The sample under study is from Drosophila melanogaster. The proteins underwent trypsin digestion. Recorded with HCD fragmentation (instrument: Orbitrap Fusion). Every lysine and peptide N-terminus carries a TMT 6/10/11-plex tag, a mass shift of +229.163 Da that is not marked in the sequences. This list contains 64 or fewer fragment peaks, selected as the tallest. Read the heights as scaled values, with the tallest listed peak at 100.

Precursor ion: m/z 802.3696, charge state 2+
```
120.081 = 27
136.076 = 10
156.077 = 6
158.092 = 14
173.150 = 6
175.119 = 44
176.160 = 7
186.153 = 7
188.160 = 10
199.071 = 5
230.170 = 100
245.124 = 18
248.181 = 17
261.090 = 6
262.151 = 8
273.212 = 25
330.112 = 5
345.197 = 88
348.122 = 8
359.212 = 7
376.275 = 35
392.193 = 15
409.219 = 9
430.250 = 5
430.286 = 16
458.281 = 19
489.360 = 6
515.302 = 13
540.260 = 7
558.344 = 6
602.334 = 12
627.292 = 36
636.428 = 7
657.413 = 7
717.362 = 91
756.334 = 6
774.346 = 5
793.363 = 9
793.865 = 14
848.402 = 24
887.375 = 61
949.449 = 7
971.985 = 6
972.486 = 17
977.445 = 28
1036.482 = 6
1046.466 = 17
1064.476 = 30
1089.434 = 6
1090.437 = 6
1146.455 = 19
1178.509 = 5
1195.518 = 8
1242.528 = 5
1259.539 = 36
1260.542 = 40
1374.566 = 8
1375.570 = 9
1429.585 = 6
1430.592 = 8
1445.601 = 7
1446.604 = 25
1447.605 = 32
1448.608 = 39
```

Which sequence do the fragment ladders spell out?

Precursor m/z = 802.3696, charge = 2+, neutral mass = 1602.725 Da.

With water plus a proton (19.018) as the starting point, the y ladder from the C-terminus reads:
y1 175.119: +156.101 = R
y2 262.151: +87.032 = S
y3 409.219: +147.068 = F
y4 540.260: +131.041 = M
y5 627.292: +87.032 = S
y6 756.334: +129.042 = E
y7 887.375: +131.041 = M
y9 1089.434: +202.059 = tentatively A + M, or C + V, or D + S, order unknown
y10 1146.455: +57.021 = G
y11 1259.539: +113.084 = L/I
Intact peptide (MH+) less the final y ion: 344.19 = D with the terminal +229.16

The b ions, taken from the N-terminus, build up from a proton (1.007):
b1 345.197: +344.190 = D with the terminal +229.16
b2 458.281: +113.084 = L/I
b3 515.302: +57.021 = G
b4 602.334: +87.032 = S
b5 717.362: +115.028 = D
b6 848.402: +131.040 = M
b7 977.445: +129.043 = E
b8 1064.476: +87.031 = S
b9 1195.518: +131.042 = M
MH+ less water exceeds the last b ion by 390.20, corresponding to a stretch of undetermined residues

The spectrum matches DLGSDMESMFSR, whose calculated mass is 1602.722 Da. The ladders do not distinguish L from I.

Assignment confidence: 99%
Marked peaks:
mz,ion
120.081,F immonium
158.092,y1-NH3
175.119,y1
230.170,intact tag
245.124,y2-NH3
261.090,internal ME
262.151,y2
330.112,internal MES-H2O
345.197,b1
348.122,internal MES
392.193,y3-NH3
409.219,y3
430.286,a2
458.281,b2
515.302,b3
540.260,y4
602.334,b4
627.292,y5
717.362,b5
756.334,y6
793.363,p-H2O^2
793.865,p-H2O^2 M+1
848.402,b6
887.375,y7
949.449,a7
977.445,b7
1036.482,a8
1046.466,b8-H2O
1064.476,b8
1089.434,y9
1090.437,y9 M+1
1146.455,y10
1195.518,b9
1259.539,y11
1260.542,y11 M+1